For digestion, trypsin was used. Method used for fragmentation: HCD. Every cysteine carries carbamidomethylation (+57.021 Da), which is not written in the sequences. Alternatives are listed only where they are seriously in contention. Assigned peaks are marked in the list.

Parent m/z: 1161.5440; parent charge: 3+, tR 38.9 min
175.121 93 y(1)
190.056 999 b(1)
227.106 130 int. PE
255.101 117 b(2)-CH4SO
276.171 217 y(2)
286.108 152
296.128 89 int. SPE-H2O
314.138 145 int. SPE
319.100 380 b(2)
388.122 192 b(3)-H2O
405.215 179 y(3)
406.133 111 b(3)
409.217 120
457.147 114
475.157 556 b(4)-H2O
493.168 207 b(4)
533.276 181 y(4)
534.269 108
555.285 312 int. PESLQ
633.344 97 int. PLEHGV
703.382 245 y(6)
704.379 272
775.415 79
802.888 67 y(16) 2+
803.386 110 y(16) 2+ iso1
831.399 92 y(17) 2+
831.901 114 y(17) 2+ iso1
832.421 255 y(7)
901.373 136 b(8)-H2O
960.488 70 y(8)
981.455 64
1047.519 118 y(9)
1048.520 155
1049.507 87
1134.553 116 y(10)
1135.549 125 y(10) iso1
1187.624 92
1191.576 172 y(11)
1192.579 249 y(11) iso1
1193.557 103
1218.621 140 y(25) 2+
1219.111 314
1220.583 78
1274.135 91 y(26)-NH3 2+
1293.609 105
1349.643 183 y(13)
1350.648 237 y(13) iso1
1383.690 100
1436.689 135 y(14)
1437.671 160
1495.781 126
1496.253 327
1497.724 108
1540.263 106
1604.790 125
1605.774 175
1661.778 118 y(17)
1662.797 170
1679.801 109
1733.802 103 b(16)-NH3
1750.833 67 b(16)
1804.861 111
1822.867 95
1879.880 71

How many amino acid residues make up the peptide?
It has 34 residues.

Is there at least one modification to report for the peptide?
Yes. To be listed: acetylation on the N-terminus and oxidation on M1.

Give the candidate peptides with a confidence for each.
1. (+42.01)-M(+15.99)ESSPESLQPLEHGVAAGPASGTGSSQEGLQETR: 0.99

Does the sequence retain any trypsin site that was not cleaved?
No missed cleavages.